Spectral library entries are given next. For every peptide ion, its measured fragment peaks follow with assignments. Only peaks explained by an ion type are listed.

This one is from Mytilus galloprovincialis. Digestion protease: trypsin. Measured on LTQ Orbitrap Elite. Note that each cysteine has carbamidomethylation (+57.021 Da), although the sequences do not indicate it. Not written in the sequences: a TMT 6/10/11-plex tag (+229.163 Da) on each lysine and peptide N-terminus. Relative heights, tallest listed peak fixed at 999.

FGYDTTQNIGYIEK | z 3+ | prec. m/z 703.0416
101.071 238 Imm-Q
120.081 310 Imm-F
136.076 476 Imm-Y
230.170 999 whole tag
376.277 332 y1
505.320 938 y2
597.324 245 b3
618.405 411 y3
712.350 890 b4
781.468 343 y4
795.385 219 b5-H2O
813.395 516 b5
838.489 886 y5
1042.501 222 b7
1156.545 337 b8
Confidence in the match: 0.99

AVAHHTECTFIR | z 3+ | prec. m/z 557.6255
110.071 999 Imm-H
120.081 44 Imm-F
175.119 133 y1
230.170 144 whole tag
239.115 52 internal HT
271.178 35 y2-NH3
273.214 43 a1
301.208 104 b1
372.283 63 a2
400.276 234 b2
418.246 38 y3-NH3
443.319 59 a3
471.313 586 b3
580.378 171 a4
608.372 271 b4
696.352 104 y5
825.391 178 y6
908.431 42 y7-H2O
926.438 493 y7
1063.497 74 y8
Confidence in the match: 0.99

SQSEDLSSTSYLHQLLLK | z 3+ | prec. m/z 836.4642
110.071 810 Imm-H
136.076 375 Imm-Y
230.170 517 whole tag
251.149 77 internal LH
266.125 153 internal HQ
376.274 485 y1
379.208 82 internal LHQ
489.359 487 y2
532.292 82 b3
602.443 664 y3
661.337 113 b4
715.528 861 y4
776.362 999 b5
826.559 244 y5-NH3
843.586 513 y5
889.445 628 b6
958.461 92 b7-H2O
976.479 460 b7
980.642 499 y6
1045.499 89 b8-H2O
1063.504 198 b8
1146.543 106 b9-H2O
1164.552 179 b9
1233.572 397 b10-H2O
1251.590 505 b10
1386.653 327 a11
1397.634 180 b11-NH3
1414.652 381 b11
1527.738 671 b12
Confidence in the match: 0.99